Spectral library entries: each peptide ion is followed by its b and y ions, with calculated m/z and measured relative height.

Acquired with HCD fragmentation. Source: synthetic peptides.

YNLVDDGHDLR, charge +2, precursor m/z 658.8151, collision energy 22
278.114 / 1.00 b2; 827.364 / 0.99 y7; 391.198 / 0.80 b3;
288.203 / 0.78 y2; 926.433 / 0.74 y8; 520.262 / 0.60 y9++;
1029.427 / 0.42 b9; 577.283 / 0.35 y10++; 1039.517 / 0.35 y9;
712.337 / 0.30 y6; 597.310 / 0.22 y5; 490.266 / 0.20 b4;
605.293 / 0.12 b5; 175.119 / 0.10 y1; 403.230 / 0.09 y3;
463.720 / 0.08 y8++; 720.320 / 0.06 b6; 540.289 / 0.06 y4;
1142.511 / 0.05 b10; 914.400 / 0.04 b8; 1153.560 / 0.03 y10;
777.341 / 0.01 b7

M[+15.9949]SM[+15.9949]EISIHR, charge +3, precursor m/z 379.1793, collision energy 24
512.294 / 1.00 y4; 312.178 / 0.63 y2; 425.262 / 0.38 y3;
256.651 / 0.27 y4++; 511.153 / 0.25 b4; 494.748 / 0.24 y8++;
451.232 / 0.22 y7++; 175.119 / 0.19 y1; 377.714 / 0.17 y6++;
313.193 / 0.16 y5++; 625.378 / 0.14 y5; 235.075 / 0.11 b2;
754.421 / 0.10 y6; 156.593 / 0.10 y2++; 213.135 / 0.09 y3++;
382.110 / 0.08 b3; 624.237 / 0.04 b5; 711.269 / 0.03 b6;
824.353 / 0.01 b7

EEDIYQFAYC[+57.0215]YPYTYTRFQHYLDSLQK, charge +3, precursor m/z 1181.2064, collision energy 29
374.119 / 1.00 b3; 1030.515 / 0.77 y16++; 1273.594 / 0.70 y19++;
1192.062 / 0.65 y18++; 1309.113 / 0.62 y20++; 475.287 / 0.59 y4;
487.203 / 0.42 b4; 1112.047 / 0.26 y17++; 1528.208 / 0.25 y23++;
650.267 / 0.23 b5; 778.325 / 0.20 b6; 866.462 / 0.18 y7;
1003.521 / 0.14 y8; 590.314 / 0.13 y5; 703.398 / 0.13 y6

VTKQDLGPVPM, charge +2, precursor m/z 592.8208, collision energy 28
247.111 / 1.00 y2; 938.531 / 0.28 b9; 685.388 / 0.04 b6;
742.409 / 0.03 b7; 420.235 / 0.03 b8++; 984.518 / 0.03 y9;
839.462 / 0.02 b8; 201.123 / 0.02 b2; 500.254 / 0.01 y5;
572.304 / 0.01 b5; 457.277 / 0.01 b4; 469.769 / 0.01 b9++;
1085.566 / 0.01 y10; 346.180 / 0.01 y3; 150.058 / 0.01 y1;
518.295 / 0.01 b10++; 329.218 / 0.01 b3; 443.232 / 0.01 y4;
856.423 / 0.01 y8; 613.338 / 0.01 y6; 543.287 / 0.01 y10++;
371.708 / 0.01 b7++; 343.198 / 0.01 b6++; 728.365 / 0.01 y7

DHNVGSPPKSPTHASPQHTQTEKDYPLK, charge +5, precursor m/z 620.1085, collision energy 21
504.911 / 1.00 b15+++; 253.093 / 0.86 b2; 792.904 / 0.65 y13++;
836.420 / 0.53 y14++; 475.901 / 0.52 b14+++; 520.313 / 0.47 y4;
452.221 / 0.44 b13+++; 797.408 / 0.40 y21+++; 610.258 / 0.33 b6;
528.939 / 0.32 y13+++; 871.939 / 0.29 y15++; 611.819 / 0.22 y10++;
581.628 / 0.22 y15+++; 147.113 / 0.22 y1; 625.635 / 0.20 b18+++;
609.299 / 0.17 b12++; 756.863 / 0.17 b15++; 466.204 / 0.17 b4;
557.949 / 0.15 y14+++; 627.315 / 0.15 y16+++; 693.348 / 0.13 y18+++;
677.829 / 0.12 b13++; 722.359 / 0.12 y19+++; 367.136 / 0.12 b3;
765.057 / 0.10 y20+++; 877.777 / 0.09 y24+++; 829.759 / 0.07 y22+++;
680.349 / 0.07 y11++; 523.226 / 0.07 b5; 357.250 / 0.06 y3;
354.159 / 0.06 b7++

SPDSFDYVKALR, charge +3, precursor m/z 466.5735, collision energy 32
607.314 / 1.00 y10++; 487.335 / 0.54 y4; 549.801 / 0.53 y9++;
359.240 / 0.33 y3; 506.285 / 0.29 y8++; 185.092 / 0.29 b2;
175.119 / 0.24 y1; 375.237 / 0.24 y6++; 586.404 / 0.22 y5;
864.494 / 0.18 y7; 655.841 / 0.15 y11++; 432.751 / 0.15 y7++;
749.467 / 0.14 y6; 300.119 / 0.12 b3; 244.171 / 0.09 y4++;
288.203 / 0.06 y2; 649.246 / 0.06 b6; 1011.562 / 0.04 y8;
293.705 / 0.03 y5++; 1098.594 / 0.02 y9; 1213.621 / 0.02 y10

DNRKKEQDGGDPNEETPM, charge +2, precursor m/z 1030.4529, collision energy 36
247.111 / 1.00 y2; 1243.566 / 0.20 b11; 348.159 / 0.16 y3;
1014.496 / 0.11 b8; 817.340 / 0.09 y7; 622.287 / 0.08 b11++;
907.401 / 0.07 b16++; 642.368 / 0.07 b5; 856.877 / 0.07 b15++;
386.178 / 0.06 b3; 792.356 / 0.06 b14++; 514.273 / 0.05 b4;
1128.539 / 0.05 b10; 771.411 / 0.05 b6; 727.835 / 0.03 b13++;
670.813 / 0.02 b12++; 150.058 / 0.02 y1; 230.077 / 0.02 b2;
1071.518 / 0.02 b9; 564.773 / 0.01 b10++

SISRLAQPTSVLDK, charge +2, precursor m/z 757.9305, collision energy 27
756.436 / 1.00 b7; 1368.748 / 0.59 b13; 1140.637 / 0.51 b11;
262.140 / 0.49 y2; 759.425 / 0.49 y7; 375.224 / 0.48 y3;
1253.721 / 0.47 b12; 147.113 / 0.37 y1; 1041.569 / 0.24 b10;
954.537 / 0.16 b9; 628.378 / 0.16 b6; 561.324 / 0.10 y5;
474.292 / 0.06 y4; 887.483 / 0.06 y8; 1071.604 / 0.05 y10;
521.288 / 0.05 b10++; 477.772 / 0.05 b9++; 444.257 / 0.04 b4;
201.123 / 0.04 b2; 570.822 / 0.03 b11++; 684.878 / 0.03 b13++